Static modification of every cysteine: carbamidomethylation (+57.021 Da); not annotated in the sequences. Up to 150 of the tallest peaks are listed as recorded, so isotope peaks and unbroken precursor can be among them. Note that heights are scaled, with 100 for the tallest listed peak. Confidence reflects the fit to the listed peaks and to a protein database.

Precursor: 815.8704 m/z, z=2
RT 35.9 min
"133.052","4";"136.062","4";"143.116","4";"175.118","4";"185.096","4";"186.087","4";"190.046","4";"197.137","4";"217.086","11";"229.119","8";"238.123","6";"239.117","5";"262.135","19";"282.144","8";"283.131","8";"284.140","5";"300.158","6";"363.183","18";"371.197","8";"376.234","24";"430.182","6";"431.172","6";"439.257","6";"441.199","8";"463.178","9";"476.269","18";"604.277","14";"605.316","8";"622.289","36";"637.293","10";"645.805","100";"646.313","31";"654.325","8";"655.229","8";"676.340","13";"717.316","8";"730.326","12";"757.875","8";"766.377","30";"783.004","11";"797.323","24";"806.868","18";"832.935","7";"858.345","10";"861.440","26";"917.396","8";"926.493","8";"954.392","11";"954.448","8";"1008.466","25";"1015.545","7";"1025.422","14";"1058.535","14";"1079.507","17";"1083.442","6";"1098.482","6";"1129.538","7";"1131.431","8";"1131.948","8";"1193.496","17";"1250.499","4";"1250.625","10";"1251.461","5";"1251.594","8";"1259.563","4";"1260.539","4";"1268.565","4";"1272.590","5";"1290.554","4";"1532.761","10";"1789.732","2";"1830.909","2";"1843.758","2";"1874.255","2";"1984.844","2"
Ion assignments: 262.14 (y2+) | 363.18 (y3+) | 441.20 (internal-DLPD) | 476.27 (y4+) | 605.32 (y5+) | 637.29 (y12-H2O++) | 676.34 (y6+) | 806.87 (precursor-H2O++) | 861.44 (y8+) | 1008.47 (y9+) | 1079.51 (y10+) | 1268.57 (b12+)
Assignment: [Gln->pyro-Glu]-QDLPDAM[Oxidation]NAAEITDK
Confidence: firm
Not ruled out: none
Mods: cyclisation to pyroglutamate on the N-terminus and oxidation on M7 | Elemental formula: C67H107N17O28S | Calculated monoisotopic mass: 1629.7192 Da | Mass error: +4.3 ppm | Share of listed intensity explained: 22% | Cleavages seen: 8 of 14 | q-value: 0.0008 | Stretches of unproven order: Q1-D5, N8-A9, D14-K15

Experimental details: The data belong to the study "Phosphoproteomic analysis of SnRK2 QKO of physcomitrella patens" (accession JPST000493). Sample conditions: organism: Physcomitrella patens. The proteins were cleaved with trypsin. The instrument used was TripleTOF 5600.